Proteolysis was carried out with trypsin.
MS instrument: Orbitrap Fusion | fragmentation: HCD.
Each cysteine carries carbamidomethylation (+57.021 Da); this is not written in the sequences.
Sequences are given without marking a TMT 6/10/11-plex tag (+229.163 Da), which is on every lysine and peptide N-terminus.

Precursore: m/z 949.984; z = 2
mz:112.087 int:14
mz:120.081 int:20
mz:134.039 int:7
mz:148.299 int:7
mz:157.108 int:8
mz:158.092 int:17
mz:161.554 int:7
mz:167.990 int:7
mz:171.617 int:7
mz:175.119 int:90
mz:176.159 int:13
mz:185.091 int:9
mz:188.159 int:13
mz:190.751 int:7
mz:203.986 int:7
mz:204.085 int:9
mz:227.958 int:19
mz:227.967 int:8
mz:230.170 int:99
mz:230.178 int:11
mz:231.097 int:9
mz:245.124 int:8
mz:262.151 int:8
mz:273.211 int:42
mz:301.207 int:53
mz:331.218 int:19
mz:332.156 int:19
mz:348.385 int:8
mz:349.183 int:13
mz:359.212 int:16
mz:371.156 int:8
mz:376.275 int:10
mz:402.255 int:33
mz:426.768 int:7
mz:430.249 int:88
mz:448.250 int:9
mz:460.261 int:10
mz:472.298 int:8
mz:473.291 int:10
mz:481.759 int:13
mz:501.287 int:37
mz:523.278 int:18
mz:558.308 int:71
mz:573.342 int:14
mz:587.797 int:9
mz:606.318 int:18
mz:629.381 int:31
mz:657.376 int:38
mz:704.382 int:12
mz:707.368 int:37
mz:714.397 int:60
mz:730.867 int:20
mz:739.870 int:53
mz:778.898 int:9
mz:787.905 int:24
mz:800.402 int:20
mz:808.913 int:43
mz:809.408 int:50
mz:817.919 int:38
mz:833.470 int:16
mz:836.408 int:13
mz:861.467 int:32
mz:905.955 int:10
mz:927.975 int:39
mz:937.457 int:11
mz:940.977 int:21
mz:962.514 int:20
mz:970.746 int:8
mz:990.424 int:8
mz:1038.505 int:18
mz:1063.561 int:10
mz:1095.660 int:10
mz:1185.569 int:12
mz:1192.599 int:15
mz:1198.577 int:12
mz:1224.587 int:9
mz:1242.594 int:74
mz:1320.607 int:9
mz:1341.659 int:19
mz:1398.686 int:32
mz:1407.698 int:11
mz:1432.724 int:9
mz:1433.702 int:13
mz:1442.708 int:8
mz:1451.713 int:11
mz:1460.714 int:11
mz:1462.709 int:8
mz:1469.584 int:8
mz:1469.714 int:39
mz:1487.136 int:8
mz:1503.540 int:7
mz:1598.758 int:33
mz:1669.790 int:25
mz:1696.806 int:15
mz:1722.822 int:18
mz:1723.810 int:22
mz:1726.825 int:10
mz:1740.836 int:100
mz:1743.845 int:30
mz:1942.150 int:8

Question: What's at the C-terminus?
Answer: That is arginine (R).

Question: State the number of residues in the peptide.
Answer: 17 residues in total.

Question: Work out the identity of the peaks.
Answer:
| m/z | ion |
|---|---|
| 175.119 | y1 |
| 262.151 | y2 |
| 349.183 | y3 |
| 448.250 | y4 |
| 606.318 | y6 |
| 707.368 | y7 |
| 836.408 | y8 |
| 937.457 | y9 |
| 1038.505 | y10 |
| 1185.569 | y11 |
| 1242.594 | y12 |
| 1341.659 | y13 |
| 1398.686 | y14 |
| 1469.714 | y15 |
| 1598.758 | y16 |
| 301.207 | b1 |
| 430.249 | b2 |
| 501.287 | b3 |
| 558.308 | b4 |
| 657.376 | b5 |
| 714.397 | b6 |
| 861.467 | b7 |
| 962.514 | b8 |
| 1063.561 | b9 |
| 1192.599 | b10 |
| 1451.713 | b13 |
| 157.108 | y1-H2O |
| 158.092 | y1-NH3 |
| 245.124 | y2-NH3 |
| 332.156 | y3-NH3 |
| 1224.587 | y12-H2O |
| 1433.702 | b13-H2O |
| 273.211 | a1 |
| 402.255 | a2 |
| 473.291 | a3 |
| 629.381 | a5 |
| 833.470 | a7 |
| 940.977 | prec-H2O++ |
| 231.097 | internal TE |
| 112.087 | Imm-R-NH3 |
| 120.081 | Imm-F |
| 230.170 | intact tag |

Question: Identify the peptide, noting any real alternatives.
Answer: AEAGVGFTTETGTVSSR, probability 99%

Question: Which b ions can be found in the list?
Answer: b1, b2, b3, b4, b5, b6, b7, b8, b9, b10 and b13.

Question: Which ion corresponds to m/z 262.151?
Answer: You are looking at y2 at m/z 262.151, which corresponds to the last 2 residues (SR), charge 1+.

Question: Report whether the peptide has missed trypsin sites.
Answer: Missed cleavages: none.

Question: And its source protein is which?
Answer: Vitellogenin receptor Yl (yl, P98163), residues 1856 to 1872; it is shared, with other genes numbering 1.